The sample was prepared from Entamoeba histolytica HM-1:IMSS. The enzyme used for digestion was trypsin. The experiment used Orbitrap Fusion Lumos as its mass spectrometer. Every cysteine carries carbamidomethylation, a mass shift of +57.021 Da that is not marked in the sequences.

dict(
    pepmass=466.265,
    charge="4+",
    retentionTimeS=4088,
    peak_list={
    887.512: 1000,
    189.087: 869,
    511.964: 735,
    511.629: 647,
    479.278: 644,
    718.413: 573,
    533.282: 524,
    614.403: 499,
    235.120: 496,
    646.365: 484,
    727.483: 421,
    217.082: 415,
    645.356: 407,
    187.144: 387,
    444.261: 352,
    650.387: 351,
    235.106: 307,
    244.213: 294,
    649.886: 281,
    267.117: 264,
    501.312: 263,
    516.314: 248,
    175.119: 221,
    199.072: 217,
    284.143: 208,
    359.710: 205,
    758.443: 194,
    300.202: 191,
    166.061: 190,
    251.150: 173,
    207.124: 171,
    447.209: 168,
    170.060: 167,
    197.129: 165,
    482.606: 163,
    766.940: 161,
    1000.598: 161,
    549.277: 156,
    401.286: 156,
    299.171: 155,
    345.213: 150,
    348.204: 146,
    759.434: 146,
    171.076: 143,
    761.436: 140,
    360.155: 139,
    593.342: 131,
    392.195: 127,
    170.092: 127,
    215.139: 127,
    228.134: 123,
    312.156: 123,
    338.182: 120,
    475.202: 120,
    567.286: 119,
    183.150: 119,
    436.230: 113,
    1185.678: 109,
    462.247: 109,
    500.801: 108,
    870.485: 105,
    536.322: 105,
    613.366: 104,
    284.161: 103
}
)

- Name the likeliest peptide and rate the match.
  DTLPHLNAICLLRPTK, 99%

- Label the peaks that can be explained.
  y3 345.21, y4 501.31, y5 614.40, y6 727.48, y7 887.51, y7²⁺ 444.26, y8 1000.60, y8²⁺ 500.80, y9²⁺ 536.32, y10 1185.68, y10²⁺ 593.34, y11²⁺ 649.89, y12²⁺ 718.41, y12³⁺ 479.28, y13²⁺ 766.94, y13³⁺ 511.63, b2 217.08, y7-NH3 870.49, b2-H2O 199.07, b3-H2O 312.16, a2 189.09, internal-TL-CO 187.14, internal-TL-H2O 197.13, internal-PH-CO 207.12, internal-TL 215.14, internal-LN 228.13, internal-PH 235.12, internal-HL 251.15, internal-LNA 299.17, internal-LPH 348.20, internal-HLNA 436.23, internal-PHLN 462.25, internal-PHLNA 533.28, internal-PHLNAI 646.37, y13³⁺ M+1 511.96, y11²⁺ M+1 650.39

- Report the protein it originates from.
  Sec1 family protein (EHI_160900, A0A8U0WPJ0), residues 60 to 75; the same sequence is also encoded elsewhere (other genes: 1).